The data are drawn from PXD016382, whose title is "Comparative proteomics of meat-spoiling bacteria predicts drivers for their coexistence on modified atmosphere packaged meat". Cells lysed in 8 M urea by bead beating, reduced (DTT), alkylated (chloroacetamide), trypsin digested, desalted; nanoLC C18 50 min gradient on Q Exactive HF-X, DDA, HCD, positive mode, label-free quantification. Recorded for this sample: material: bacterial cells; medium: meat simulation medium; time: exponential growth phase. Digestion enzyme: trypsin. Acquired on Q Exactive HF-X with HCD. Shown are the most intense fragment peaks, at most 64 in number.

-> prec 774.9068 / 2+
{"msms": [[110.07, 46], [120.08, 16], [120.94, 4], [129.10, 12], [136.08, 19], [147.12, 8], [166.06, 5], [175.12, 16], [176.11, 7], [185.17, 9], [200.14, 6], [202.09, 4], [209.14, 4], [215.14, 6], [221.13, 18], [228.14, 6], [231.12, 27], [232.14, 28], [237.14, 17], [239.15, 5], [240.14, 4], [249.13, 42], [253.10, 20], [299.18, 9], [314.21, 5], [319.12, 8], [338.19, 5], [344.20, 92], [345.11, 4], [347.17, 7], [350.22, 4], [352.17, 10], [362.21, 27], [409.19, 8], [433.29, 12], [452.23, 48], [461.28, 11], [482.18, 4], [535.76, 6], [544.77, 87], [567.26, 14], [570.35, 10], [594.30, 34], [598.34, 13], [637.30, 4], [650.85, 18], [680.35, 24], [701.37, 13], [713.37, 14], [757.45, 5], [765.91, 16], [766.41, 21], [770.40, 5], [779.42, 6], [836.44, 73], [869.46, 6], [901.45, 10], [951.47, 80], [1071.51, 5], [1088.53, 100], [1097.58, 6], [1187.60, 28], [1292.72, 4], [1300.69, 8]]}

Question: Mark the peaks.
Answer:
- 175.12: y1
- 338.19: y2
- 452.23: y3
- 567.26: y4
- 680.35: y5
- 779.42: y6
- 836.44: y7
- 951.47: y8
- 1088.53: y9
- 544.77: y9^2
- 1187.60: y10
- 594.30: y10^2
- 1300.69: y11
- 650.85: y11^2
- 701.37: y12^2
- 249.13: b2
- 362.21: b3
- 461.28: b4
- 598.34: b5
- 713.37: b6
- 770.40: b7
- 869.46: b8
- 1097.58: b10
- 1071.51: y9-NH3
- 535.76: y9-H2O^2
- 231.12: b2-H2O
- 344.20: b3-H2O
- 221.13: a2
- 433.29: a4
- 570.35: a5
- 209.14: VH-CO internal
- 215.14: TI internal
- 237.14: VH internal
- 253.10: HN[Deamidated] internal
- 314.21: TIV internal
- 350.22: IVH internal
- 352.17: VHN[Deamidated] internal
- 409.19: VHN[Deamidated]G internal
- 110.07: immonium H
- 120.08: immonium F
- 136.08: immonium Y

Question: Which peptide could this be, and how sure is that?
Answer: FTIVHN[Deamidated]GVIDNYR
Estimated probability: 99%

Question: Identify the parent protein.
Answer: Glutamine--fructose-6-phosphate aminotransferase [isomerizing] (glmS, A0A2X0QFP9, Brochothrix thermosphacta), residues 95 to 107.

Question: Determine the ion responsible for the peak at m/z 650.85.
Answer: m/z: 650.85 | Ion: y11^2 | Description: the last 11 residues (IVHNGVIDNYR), charge 2+